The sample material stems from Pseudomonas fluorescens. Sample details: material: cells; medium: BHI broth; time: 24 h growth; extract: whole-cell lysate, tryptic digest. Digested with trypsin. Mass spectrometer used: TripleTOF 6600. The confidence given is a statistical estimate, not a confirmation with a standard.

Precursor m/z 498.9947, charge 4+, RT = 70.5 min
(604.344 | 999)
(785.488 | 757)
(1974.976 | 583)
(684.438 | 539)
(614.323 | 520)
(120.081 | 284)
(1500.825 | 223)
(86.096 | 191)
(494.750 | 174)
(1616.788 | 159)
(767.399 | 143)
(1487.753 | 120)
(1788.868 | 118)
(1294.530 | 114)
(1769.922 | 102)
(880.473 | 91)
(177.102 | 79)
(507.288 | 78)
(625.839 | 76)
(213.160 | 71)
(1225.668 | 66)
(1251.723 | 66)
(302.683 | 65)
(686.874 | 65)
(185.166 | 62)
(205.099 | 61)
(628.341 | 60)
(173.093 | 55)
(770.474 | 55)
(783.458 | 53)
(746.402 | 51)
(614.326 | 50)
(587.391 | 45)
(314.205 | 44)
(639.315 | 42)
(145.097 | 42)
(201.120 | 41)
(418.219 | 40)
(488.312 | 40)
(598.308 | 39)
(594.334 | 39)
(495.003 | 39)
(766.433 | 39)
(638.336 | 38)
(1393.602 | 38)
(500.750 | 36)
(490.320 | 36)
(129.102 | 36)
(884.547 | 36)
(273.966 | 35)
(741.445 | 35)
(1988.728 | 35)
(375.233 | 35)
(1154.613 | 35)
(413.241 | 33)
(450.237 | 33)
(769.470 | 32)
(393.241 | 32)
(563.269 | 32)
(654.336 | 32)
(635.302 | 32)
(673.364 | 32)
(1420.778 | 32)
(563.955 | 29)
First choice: GFTAEDFAFSHPGGALGRR, high, 90%
Modified residues: none
Theoretical neutral mass: 1991.9602 Da
Mass error: -5.3 ppm
Explained intensity: 20%
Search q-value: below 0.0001
Precursor neutral mass: 1991.950 Da
Stretches of unproven order: G1-F2, T3-A4, F9-H11, P12-R19
Annotated peaks: 120.08 [imm F], 86.10 [imm L/I], 494.75 [prec-NH3++++], 1616.79 [y15], 1487.75 [y14], 1788.87 [y17], 177.10 [a2], 1225.67 [y12], 686.87 [y13++], 205.10 [b2], 783.46 [y8], 495.00 [prec-NH3++++ 13C], 766.43 [y8-NH3], 1154.61 [y11]